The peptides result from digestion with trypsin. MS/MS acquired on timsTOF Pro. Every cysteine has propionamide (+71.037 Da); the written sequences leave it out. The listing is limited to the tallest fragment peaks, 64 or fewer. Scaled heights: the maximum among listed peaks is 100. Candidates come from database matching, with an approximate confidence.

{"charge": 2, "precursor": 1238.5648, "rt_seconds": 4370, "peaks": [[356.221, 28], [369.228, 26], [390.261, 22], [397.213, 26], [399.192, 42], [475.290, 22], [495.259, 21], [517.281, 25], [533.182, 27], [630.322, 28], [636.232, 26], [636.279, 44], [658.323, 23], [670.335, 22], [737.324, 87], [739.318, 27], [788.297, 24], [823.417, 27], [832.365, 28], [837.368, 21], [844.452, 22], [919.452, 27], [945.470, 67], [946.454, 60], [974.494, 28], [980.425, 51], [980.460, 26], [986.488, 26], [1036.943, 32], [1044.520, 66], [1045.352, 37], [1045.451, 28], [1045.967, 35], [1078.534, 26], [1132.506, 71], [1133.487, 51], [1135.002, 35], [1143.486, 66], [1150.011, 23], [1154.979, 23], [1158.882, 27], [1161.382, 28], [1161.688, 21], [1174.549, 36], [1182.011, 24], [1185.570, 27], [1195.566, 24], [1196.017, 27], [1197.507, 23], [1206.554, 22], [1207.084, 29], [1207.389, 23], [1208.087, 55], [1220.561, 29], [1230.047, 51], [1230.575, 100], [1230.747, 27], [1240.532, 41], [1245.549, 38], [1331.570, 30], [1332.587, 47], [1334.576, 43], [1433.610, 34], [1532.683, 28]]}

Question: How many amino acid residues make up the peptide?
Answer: The peptide is 21 residues long.

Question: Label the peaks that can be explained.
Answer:
636.279	y5+
737.324	y6+
980.425	y8+
1143.486	y9+
1331.570	y11+
1045.451	y17++
1132.506	y19++
1182.011	y20++
658.323	b6+
832.365	b7+
1044.520	b9+
1036.943	y17-NH3++
1230.047	p-NH3++
533.182	int(SPCC)

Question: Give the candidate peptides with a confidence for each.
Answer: LVSSPCCIVTSTYGWTANM[+15.9949]ER (0.99)

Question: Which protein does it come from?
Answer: Heat shock protein HSP 90-beta (HSP90AB1, P08238), residues 584 to 604.

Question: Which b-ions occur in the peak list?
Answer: b6, b7 and b9.

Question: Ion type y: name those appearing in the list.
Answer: y5, y6, y8, y9, y11, y17, y19 and y20.

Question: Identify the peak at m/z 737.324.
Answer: The annotation at m/z 737.324 is y6+, which stands for the last 6 residues (TANMER), charge 1+.